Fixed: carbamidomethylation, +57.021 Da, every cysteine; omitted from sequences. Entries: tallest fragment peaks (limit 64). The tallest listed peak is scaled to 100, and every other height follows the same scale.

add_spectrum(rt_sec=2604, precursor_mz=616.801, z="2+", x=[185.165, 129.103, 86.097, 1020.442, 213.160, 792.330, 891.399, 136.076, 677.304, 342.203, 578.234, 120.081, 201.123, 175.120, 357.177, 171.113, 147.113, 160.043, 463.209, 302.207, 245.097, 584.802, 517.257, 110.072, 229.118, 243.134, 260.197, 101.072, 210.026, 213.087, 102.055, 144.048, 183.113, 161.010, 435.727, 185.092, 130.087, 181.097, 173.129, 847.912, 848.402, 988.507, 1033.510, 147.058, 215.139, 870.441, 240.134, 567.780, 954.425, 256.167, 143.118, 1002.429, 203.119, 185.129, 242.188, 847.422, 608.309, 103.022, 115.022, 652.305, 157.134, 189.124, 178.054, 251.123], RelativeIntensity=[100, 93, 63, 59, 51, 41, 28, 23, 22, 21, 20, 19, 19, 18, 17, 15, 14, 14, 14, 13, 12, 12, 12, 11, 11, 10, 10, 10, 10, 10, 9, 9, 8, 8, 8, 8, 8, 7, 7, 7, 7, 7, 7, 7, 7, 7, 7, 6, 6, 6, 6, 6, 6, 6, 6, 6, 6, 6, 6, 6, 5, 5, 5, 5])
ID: VIEVDVDNCR(me)
Confidence: high, 98%
PTMs: methylation on R10
Elemental formula: C50H85N15O19S
Calculated mass: 1231.5867 Da
Intensity explained: 48%
Backbone bonds with an ion: 6 of 9
Source protein: 30S ribosomal protein S1 (Esi_0038_0064, D8LLY2)
Position in protein: 567-576
Species: Ectocarpus siliculosus
Neutral mass: 1231.587 Da
Stretches of unproven order: V1-I2, N8-R10
Fragment ions: 463.209: y3+ +NCR(me), 578.234: y4+ +D, 677.304: y5+ +V, 792.330: y6+ +D, 891.399: y7+ +V, 1020.442: y8+ +E, 213.160: b2+ +VI, 342.203: b3+ +E, 1002.429: y8-H2O+, 185.165: a2+, 201.123: internal EV-CO, 215.139: internal IE-CO, 229.118: internal EV, 243.134: internal IE, 86.097: L/I immonium, 102.055: E immonium

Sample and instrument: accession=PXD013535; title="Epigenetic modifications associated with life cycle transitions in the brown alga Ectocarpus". The sample was obtained from Ectocarpus siliculosus. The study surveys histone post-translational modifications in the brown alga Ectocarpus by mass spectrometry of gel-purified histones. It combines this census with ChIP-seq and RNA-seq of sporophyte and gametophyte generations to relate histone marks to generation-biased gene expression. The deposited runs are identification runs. Recorded for this sample: strain: Ec32; material: histones from isolated nuclei; extract: acid-extracted histones, SDS-PAGE gel band, protease digest. Proteolytic enzyme: trypsin. Note that the data were acquired on Q Exactive HF-X with HCD fragmentation.